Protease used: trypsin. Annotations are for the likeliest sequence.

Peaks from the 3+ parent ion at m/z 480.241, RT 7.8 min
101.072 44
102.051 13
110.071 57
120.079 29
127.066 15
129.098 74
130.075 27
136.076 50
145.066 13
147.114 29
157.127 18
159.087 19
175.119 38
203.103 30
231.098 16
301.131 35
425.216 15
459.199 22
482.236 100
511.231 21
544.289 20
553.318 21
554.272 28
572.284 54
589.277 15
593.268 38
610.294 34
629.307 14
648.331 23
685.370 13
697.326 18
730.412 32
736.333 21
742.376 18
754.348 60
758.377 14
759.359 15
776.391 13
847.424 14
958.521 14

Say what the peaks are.
y1+ (175.12), y3+ (425.22), y4+ (482.24), y5+ (610.29), y6+ (697.33), y7+ (754.35), b2+ (301.13), b4+ (459.20), b5+ (572.28), b6+ (685.37), y5-NH3+ (593.27), y7-H2O+ (736.33), b5-H2O+ (554.27), a5+ (544.29), imm. Q (101.07), imm. H (110.07), imm. Y (136.08)

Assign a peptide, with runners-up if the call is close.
{"YHGTLIGSQGSYR": "confident, 99%"}